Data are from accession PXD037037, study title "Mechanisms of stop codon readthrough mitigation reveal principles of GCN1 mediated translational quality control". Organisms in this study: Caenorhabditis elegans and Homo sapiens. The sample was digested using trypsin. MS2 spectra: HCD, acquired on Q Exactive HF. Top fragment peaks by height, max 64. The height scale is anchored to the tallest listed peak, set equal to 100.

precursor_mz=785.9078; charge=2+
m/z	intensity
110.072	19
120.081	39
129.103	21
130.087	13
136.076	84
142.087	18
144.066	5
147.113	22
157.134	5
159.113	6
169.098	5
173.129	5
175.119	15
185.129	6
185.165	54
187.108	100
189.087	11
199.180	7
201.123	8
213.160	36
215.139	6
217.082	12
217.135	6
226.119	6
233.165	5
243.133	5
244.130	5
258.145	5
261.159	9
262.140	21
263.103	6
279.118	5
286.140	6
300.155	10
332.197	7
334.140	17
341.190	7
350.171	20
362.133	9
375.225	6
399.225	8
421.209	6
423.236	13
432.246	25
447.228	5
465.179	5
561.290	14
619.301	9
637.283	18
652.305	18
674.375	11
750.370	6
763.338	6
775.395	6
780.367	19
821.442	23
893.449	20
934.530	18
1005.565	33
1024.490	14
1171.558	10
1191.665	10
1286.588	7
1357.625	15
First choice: DTYK[Carboxymethyl]AIFLEGLDK
Assignment confidence: fair, 75%
Peak labels:
- y1 +K, 147.113
- y2 +D, 262.140
- y3 +L, 375.225
- y4 +G, 432.246
- y5 +E, 561.290
- y6 +L, 674.375
- y7 +F, 821.442
- y8 +I, 934.530
- y9 +A, 1005.565
- y10 +K[Carboxymethyl], 1191.665
- b2 +DT, 217.082
- b5 +YK[Carboxymethyl]A, 637.283
- b6 +I, 750.370
- y1-H2O, 129.103
- y1-NH3, 130.087
- y2-H2O, 244.130
- b3-H2O, 362.133
- a2, 189.087
- int. GLD, 286.140
- int. LEG, 300.155
- int. AIF, 332.197
- int. YK[Carboxymethyl]A, 421.209
- int. FLEG, 447.228
- Imm-F, 120.081
- Imm-Y, 136.076